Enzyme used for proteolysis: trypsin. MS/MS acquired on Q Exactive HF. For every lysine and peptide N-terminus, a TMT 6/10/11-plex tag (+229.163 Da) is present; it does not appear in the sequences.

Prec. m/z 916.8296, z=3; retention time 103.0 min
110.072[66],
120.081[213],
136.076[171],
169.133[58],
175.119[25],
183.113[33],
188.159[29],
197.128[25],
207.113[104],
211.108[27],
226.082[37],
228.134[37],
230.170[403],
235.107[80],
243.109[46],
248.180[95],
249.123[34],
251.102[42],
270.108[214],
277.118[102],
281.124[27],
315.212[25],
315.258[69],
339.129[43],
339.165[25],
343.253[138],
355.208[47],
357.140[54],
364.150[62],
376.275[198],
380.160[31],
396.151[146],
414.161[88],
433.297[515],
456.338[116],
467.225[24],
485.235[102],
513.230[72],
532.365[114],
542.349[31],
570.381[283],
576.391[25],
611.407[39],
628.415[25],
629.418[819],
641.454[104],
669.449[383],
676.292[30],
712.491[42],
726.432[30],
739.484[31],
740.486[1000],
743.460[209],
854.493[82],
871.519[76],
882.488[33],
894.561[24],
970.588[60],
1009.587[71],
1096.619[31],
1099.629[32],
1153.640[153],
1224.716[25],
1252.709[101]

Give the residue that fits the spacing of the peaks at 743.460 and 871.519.
The residue mass of glutamine (Q) is 128.059, which matches the gap of 128.059.

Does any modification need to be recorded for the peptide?
The answer is no.

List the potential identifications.
IINVAPGDSGVYSFEVQNPVGK (0.99)

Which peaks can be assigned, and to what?
* 120.081 = F immonium
* 136.076 = Y immonium
* 169.133 = int(PV-CO)
* 197.128 = int(PV)
* 207.113 = int(SF-CO)
* 228.134 = int(IN)
* 230.170 = cleaved tag
* 235.107 = int(SF)
* 243.109 = int(QN)
* 249.123 = int(FE-CO)
* 251.102 = int(YS)
* 270.108 = int(PGD)
* 277.118 = int(FE)
* 315.212 = y4 2+
* 315.258 = a1
* 343.253 = b1
* 357.140 = int(PGDS)
* 364.150 = int(SFE)
* 376.275 = y1
* 414.161 = int(PGDSG)
* 433.297 = y2
* 456.338 = b2
* 513.230 = int(PGDSGV)
* 532.365 = y3
* 570.381 = b3
* 611.407 = y4-H2O
* 629.418 = y4
* 641.454 = a4
* 669.449 = b4
* 712.491 = a5
* 726.432 = y5-NH3
* 740.486 = b5
* 743.460 = y5
* 854.493 = y6-NH3
* 871.519 = y6
* 894.561 = b7
* 970.588 = y7
* 1009.587 = b8
* 1096.619 = b9
* 1099.629 = y8
* 1153.640 = b10
* 1224.716 = a11
* 1252.709 = b11

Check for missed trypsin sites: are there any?
No, none.